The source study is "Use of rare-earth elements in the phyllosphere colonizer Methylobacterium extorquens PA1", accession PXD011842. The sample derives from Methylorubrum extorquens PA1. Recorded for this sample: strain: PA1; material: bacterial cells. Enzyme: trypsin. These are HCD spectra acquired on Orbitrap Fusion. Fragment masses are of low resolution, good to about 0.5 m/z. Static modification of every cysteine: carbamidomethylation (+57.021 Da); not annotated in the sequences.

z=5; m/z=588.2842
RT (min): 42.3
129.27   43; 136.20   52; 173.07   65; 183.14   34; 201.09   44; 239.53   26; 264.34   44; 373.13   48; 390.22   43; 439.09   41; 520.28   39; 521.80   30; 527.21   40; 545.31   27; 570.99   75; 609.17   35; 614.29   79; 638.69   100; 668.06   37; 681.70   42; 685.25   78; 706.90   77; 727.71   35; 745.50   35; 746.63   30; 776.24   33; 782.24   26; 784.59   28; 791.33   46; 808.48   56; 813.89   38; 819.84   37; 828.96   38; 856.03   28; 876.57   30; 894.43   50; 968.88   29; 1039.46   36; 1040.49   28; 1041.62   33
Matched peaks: 390.22 y4; 527.21 y5; 264.34 y5++; 614.29 y6; 745.50 y7; 1039.46 y9; 520.28 y9++; 727.71 y13++; 791.33 y14++; 570.99 y15+++; 609.17 y16+++; 813.89 y22+++; 201.09 b2; 521.80 b10++; 782.24 y14-H2O++; 968.88 y18-NH3++; 183.14 b2-H2O; 173.07 a2; 373.13 y7++ or y4-NH3; 136.20 imm. Y; 1040.49 y9 M+1
Ranking:
1. ISAVQKDENGADKQVN[Deamidated]SIYMMSHSGAR, probability 45%
2. ISAVQKDEN[Deamidated]GADKQVNSIYMMSHSGAR, probability 25%
3. ISAVQKDENGADKQ[Deamidated]VNSIYMMSHSGAR, probability 15%
4. ISAVQKDENGADKQVNSIYMMSHSGAR with an M+1 precursor, probability 5%
Protein's organism: Methylorubrum extorquens